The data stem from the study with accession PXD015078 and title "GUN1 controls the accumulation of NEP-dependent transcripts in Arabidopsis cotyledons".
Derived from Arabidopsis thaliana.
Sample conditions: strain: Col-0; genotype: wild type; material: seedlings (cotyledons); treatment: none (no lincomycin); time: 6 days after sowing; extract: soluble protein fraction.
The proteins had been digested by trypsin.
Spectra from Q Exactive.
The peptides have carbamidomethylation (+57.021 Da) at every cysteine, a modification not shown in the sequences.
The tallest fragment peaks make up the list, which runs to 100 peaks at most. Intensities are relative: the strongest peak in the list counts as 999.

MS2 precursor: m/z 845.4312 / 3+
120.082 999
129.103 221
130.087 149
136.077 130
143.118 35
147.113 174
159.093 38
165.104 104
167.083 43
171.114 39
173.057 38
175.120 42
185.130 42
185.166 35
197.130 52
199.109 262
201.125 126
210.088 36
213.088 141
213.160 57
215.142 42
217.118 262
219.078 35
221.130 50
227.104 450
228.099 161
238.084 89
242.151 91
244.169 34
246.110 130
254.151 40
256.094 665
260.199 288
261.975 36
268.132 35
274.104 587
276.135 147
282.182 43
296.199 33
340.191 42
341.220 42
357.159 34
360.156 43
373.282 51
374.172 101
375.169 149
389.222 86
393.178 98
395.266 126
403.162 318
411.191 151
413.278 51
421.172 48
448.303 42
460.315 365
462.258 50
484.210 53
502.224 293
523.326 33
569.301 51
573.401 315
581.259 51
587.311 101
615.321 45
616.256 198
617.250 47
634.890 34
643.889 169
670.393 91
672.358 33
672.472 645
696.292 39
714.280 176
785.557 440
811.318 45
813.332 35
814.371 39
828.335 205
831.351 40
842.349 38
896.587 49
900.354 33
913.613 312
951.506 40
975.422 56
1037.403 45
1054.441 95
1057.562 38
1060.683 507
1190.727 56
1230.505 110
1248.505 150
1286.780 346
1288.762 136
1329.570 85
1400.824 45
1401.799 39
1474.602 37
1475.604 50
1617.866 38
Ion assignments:
120.082: F immonium
256.094: b3-H2O
672.472: y6
274.104: b3
1060.683: y9
227.104: PE internal
785.557: y7
460.315: y4
1286.780: y11
403.162: b4-H2O
573.401: y5
913.613: y8
260.199: y2
199.109: PT internal
129.103: y1-H2O
616.256: PTSTDN internal
147.113: y1
643.889: y11++
411.191: PDPT internal
1248.505: b12
130.087: y1-NH3
276.135: FQ internal
213.088: PD internal
246.110: a3
201.125: LS internal
1230.505: b12-H2O
374.172: PEF internal
393.178: a4
242.151: QI internal
389.222: FQI internal
213.160: IV internal
373.282: y3
413.278: IVLS internal
1475.604: b14 isotope
896.587: y8-NH3
421.172: b4
615.321: PEFQI internal
1400.824: y12
360.156: FPD internal
448.303: y8-H2O++
341.220: QIV internal
831.351: b8
951.506: y17++
171.114: PT-CO internal
1057.562: y19++
173.057: b2
1474.602: b14
185.166: IV-CO internal
634.890: y11-H2O++
Assignment: N[Deamidated]GTFPDPTSTDNPEFQIVLSIIK
Probability correct: 98%
PTMs: deamidation on N1
Theoretical neutral mass: 2533.2588 Da
Cleavages seen: 16 of 22
Organism: Arabidopsis thaliana
Precursor neutral mass: 2533.272 Da
Order not shown by the fragments: N1-G2, P5-D6, P7-T8, S9-D11, P13-E14